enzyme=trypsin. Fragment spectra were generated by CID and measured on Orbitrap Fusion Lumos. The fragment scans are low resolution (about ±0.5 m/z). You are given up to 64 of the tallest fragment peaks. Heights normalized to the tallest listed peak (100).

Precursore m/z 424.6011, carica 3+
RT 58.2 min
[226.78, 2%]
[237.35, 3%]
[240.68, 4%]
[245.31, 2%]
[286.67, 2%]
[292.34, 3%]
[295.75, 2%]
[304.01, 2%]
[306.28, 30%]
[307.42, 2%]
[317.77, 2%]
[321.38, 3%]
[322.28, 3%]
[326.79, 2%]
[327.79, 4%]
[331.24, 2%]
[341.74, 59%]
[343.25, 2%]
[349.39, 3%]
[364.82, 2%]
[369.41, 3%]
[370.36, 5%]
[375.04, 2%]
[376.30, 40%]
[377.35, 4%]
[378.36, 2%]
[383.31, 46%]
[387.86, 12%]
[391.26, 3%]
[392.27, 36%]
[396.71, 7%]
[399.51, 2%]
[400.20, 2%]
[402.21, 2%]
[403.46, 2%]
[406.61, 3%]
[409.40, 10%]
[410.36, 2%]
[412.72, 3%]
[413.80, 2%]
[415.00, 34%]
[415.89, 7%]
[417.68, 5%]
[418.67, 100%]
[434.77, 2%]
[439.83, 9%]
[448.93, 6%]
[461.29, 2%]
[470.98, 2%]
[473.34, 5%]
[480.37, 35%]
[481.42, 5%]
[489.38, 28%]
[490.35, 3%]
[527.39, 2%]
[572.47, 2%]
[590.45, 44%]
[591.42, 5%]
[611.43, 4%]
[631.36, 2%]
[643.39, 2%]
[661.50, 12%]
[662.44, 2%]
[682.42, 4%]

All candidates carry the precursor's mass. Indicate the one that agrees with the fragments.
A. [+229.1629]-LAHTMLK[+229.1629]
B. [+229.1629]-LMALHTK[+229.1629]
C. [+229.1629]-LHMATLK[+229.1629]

C, which is [+229.1629]-LHMATLK[+229.1629]. The b and y ions that match come to 8 for A, 5 for B and 17 for C.

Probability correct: 0.99
Peak identities: b3++ = 306.28 | b4++ = 341.74 | b1 = 343.25 | y1 = 376.30 | y1 isotope = 377.35 | b5-H2O++ = 383.31 | y5-H2O++ = 387.86 | b5++ = 392.27 | p-H2O+++ = 418.67 | b6-H2O++ = 439.83 | b2 = 480.37 | b2 isotope = 481.42 | y2 = 489.38 | y2 isotope = 490.35 | y3-H2O = 572.47 | y3 = 590.45 | y3 isotope = 591.42 | b3 = 611.43 | y4 = 661.50 | y4 isotope = 662.44 | b4 = 682.42